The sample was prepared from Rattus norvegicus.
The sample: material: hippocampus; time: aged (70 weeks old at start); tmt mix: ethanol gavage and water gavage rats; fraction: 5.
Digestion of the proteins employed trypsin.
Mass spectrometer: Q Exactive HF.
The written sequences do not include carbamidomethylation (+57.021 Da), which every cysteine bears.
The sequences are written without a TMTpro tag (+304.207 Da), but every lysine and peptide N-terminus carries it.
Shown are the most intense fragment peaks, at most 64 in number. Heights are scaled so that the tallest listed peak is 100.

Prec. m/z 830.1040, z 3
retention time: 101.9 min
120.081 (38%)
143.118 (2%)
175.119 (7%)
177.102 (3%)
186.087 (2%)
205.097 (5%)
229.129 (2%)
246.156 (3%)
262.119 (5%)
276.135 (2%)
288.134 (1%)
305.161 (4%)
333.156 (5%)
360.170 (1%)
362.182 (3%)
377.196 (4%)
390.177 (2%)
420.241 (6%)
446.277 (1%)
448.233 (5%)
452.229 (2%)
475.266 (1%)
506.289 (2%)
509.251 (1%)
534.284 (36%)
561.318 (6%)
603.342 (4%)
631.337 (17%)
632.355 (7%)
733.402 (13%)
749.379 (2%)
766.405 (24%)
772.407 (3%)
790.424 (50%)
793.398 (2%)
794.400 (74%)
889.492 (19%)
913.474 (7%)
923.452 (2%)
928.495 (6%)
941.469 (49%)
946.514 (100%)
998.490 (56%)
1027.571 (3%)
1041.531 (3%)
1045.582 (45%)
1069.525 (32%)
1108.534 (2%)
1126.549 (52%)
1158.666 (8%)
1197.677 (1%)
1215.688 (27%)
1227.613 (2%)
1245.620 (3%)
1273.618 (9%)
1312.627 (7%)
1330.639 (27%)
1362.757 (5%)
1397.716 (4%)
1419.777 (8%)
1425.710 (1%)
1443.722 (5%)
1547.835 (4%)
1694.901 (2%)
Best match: DNPYFGAGFGLVGVGTALAMAR [firm]
PTMs: only the fixed ones
Monoisotopic mass: 2487.2905 Da
Explained intensity: 97%
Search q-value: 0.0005
Protein: Mitochondrial chaperone BCS1 (Bcs1l, A6JVV4)
Protein's organism: Rattus norvegicus
Measured neutral mass: 2487.290 Da
What each peak is: 120.081: immonium F, 175.119: y1, 177.102: internal FG-CO, 186.087: internal GAG, 205.097: internal FG, 229.129: y2-NH3, 246.156: y2, 262.119: internal GFG, 276.135: internal FGA, 333.156: internal FGAG, 360.170: y3-NH3, 377.196: y3, 420.241: b1, 448.233: y4, 506.289: a2, 534.284: b2, 561.318: y5, 603.342: a3, 631.337: b3, 632.355: y6, 733.402: y7, 766.405: a4, 772.407: y8-H2O, 790.424: y8, 794.400: b4, 889.492: y9, 913.474: a5, 923.452: b5-H2O, 928.495: y10-H2O, 941.469: b5, 946.514: y10, 998.490: b6, 1027.571: y11-H2O, 1041.531: a7, 1045.582: y11, 1069.525: b7, 1108.534: b8-H2O, 1126.549: b8, 1158.666: y12, 1197.677: y13-H2O, 1215.688: y13, 1245.620: a9, 1273.618: b9, 1312.627: b10-H2O, 1330.639: b10, 1362.757: y14, 1419.777: y15, 1425.710: b11-H2O, 1443.722: b11, 1547.835: y17, 1694.901: y18